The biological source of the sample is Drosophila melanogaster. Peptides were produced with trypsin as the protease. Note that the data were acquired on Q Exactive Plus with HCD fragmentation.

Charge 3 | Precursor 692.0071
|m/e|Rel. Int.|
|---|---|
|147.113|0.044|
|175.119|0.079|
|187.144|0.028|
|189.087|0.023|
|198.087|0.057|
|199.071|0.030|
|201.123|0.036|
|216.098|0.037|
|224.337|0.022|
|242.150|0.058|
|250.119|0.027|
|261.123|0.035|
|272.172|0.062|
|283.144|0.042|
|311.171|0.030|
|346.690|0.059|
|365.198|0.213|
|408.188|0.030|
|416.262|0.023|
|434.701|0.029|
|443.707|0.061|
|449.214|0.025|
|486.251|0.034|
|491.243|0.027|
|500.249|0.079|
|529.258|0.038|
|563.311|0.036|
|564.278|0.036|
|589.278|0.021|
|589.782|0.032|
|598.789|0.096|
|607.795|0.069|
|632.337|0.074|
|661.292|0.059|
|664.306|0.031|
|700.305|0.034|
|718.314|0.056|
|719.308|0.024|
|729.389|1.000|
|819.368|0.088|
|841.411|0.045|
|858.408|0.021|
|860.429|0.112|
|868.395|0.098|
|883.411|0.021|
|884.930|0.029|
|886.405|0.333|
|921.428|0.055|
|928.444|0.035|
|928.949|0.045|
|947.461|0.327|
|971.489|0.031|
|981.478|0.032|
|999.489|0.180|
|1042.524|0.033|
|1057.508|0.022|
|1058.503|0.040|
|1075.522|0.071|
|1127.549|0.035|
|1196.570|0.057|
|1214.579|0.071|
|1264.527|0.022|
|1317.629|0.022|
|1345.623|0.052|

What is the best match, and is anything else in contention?
EYRPDGPALQSMPSEQIR - secure

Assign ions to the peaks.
{"y1": 175.119, "y3": 416.262, "y5": 632.337, "y6": 729.389, "y6 2+": 365.198, "y7": 860.429, "y8": 947.461, "y9": 1075.522, "b3": 449.214, "b5": 661.292, "b6": 718.314, "b7 2+": 408.188, "b8": 886.405, "b8 2+": 443.707, "b9": 999.489, "b9 2+": 500.249, "b10": 1127.549, "b10 2+": 564.278, "b11": 1214.579, "b11 2+": 607.795, "b12": 1345.623, "y9-H2O": 1057.508, "y9-NH3": 1058.503, "y9-H2O 2+": 529.258, "b6-H2O": 700.305, "b8-H2O": 868.395, "b8-H2O 2+": 434.701, "b9-H2O": 981.478, "b9-H2O 2+": 491.243, "b11-H2O": 1196.570, "b11-H2O 2+": 598.789, "b12-H2O 2+": 664.306, "a8": 858.408, "a9": 971.489, "a12": 1317.629, "internal QS-H2O": 198.087, "internal QS": 216.098, "internal LQ": 242.150}